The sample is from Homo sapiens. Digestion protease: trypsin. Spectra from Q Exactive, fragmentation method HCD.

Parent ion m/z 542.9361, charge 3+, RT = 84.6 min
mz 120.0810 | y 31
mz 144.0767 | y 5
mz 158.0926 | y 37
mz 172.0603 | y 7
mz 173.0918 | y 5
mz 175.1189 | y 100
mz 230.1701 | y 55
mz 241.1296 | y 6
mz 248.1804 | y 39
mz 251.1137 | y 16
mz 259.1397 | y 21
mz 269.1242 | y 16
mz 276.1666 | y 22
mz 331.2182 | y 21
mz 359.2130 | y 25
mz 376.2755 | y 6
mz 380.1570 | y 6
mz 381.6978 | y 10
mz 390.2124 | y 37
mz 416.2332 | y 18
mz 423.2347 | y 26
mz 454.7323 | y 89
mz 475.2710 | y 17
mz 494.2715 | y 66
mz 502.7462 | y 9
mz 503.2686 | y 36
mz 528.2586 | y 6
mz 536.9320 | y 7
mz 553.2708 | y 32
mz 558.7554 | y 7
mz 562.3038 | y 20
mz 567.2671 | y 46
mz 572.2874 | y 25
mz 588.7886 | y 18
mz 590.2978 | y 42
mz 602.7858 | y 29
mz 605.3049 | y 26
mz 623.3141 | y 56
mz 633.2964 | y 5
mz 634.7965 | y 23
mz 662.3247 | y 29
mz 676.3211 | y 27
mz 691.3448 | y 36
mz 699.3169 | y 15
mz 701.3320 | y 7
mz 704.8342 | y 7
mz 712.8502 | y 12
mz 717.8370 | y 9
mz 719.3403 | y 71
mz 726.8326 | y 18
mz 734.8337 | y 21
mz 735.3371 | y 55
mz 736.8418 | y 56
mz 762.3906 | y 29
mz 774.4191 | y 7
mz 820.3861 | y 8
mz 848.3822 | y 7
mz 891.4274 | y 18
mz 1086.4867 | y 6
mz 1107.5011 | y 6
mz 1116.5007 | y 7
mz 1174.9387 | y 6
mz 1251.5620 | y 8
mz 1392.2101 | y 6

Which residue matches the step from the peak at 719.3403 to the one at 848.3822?
Between the peaks lies a gap of 129.0419, matching glutamate (E), for which the residue mass is 129.0426.

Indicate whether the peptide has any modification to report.
Yes, the peptide has a TMT 6/10/11-plex tag on the N-terminus.

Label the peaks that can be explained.
120.08 imm. F; 158.09 y1-NH3; 175.12 y1; 230.17 intact tag; 259.14 y2-NH3; 276.17 y2; 331.22 a1; 359.21 b1; 381.70 y6-NH3(2+); 390.21 y6(2+); 416.23 b2; 423.23 y3; 454.73 y7(2+); 475.27 a3; 494.27 y4; 502.75 b7(2+); 503.27 b3; 536.93 precursor-H2O(3+); 558.76 b8-NH3(2+); 562.30 a4; 567.27 b8(2+); 572.29 b4-H2O; 590.30 b4; 602.79 b9(2+); 605.30 y5-H2O; 623.31 y5; 634.80 y11(2+); 676.32 b10(2+); 691.34 a5; 701.33 b5-H2O; 717.84 b11-H2O(2+); 719.34 b5; 762.39 y6-NH3; 820.39 a6; 848.38 b6; 891.43 y7-NH3; 1107.50 y9-NH3; 1116.50 b8-NH3; 1251.56 y11-NH3

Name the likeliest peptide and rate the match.
(tmt)-EGSSEEREAFTR (confidence 99%)

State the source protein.
Protein-glutamine gamma-glutamyltransferase 2 (TGM2, P21980), residues 447 to 458.

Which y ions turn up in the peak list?
y1, y2, y3, y4, y5, y6, y7 and y11.

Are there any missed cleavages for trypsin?
The missed-cleavage count is 1, with no cut after R7.

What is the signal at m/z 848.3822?
At m/z 848.3822 the ion is b6, which denotes the first 6 residues (EGSSEE), charge 1+.